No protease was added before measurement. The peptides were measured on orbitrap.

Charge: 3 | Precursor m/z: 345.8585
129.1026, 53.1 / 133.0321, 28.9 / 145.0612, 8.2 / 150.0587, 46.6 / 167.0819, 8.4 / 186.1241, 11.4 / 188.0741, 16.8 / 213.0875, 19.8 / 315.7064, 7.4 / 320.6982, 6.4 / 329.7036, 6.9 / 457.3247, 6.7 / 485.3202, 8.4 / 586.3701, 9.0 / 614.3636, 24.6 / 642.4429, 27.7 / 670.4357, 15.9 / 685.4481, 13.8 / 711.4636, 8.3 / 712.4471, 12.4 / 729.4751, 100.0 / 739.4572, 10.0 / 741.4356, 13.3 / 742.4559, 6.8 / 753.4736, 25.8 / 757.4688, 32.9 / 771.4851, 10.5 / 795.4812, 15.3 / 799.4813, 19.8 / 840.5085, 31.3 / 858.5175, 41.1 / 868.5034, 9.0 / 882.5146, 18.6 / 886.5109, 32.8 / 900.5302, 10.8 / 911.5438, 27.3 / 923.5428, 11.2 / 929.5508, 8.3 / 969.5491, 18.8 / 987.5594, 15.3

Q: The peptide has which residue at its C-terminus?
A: M, methionine.

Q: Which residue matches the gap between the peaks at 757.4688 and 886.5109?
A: The step is 129.0421; glutamate (E) has residue mass 129.0426 and matches it.

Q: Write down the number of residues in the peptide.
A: The peptide has 9 residues.

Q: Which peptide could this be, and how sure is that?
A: SGKKRTVEM (98%)

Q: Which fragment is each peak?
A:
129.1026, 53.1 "unassigned" / 133.0321, 28.9 "unassigned" / 145.0612, 8.2 "b(2)+" / 150.0587, 46.6 "y(1)+" / 167.0819, 8.4 "unassigned" / 186.1241, 11.4 "unassigned" / 188.0741, 16.8 "unassigned" / 213.0875, 19.8 "unassigned" / 315.7064, 7.4 "unassigned" / 320.6982, 6.4 "b(6)-H2O++" / 329.7036, 6.9 "b(6)++" / 457.3247, 6.7 "unassigned" / 485.3202, 8.4 "unassigned" / 586.3701, 9.0 "unassigned" / 614.3636, 24.6 "unassigned" / 642.4429, 27.7 "unassigned" / 670.4357, 15.9 "unassigned" / 685.4481, 13.8 "unassigned" / 711.4636, 8.3 "unassigned" / 712.4471, 12.4 "unassigned" / 729.4751, 100.0 "a(7)+" / 739.4572, 10.0 "b(7)-H2O+" / 741.4356, 13.3 "unassigned" / 742.4559, 6.8 "unassigned" / 753.4736, 25.8 "unassigned" / 757.4688, 32.9 "b(7)+" / 771.4851, 10.5 "unassigned" / 795.4812, 15.3 "unassigned" / 799.4813, 19.8 "unassigned" / 840.5085, 31.3 "unassigned" / 858.5175, 41.1 "a(8)+" / 868.5034, 9.0 "b(8)-H2O+" / 882.5146, 18.6 "unassigned" / 886.5109, 32.8 "b(8)+" / 900.5302, 10.8 "unassigned" / 911.5438, 27.3 "unassigned" / 923.5428, 11.2 "unassigned" / 929.5508, 8.3 "unassigned" / 969.5491, 18.8 "unassigned" / 987.5594, 15.3 "unassigned"

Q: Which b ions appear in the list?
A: b2, b6, b7 and b8.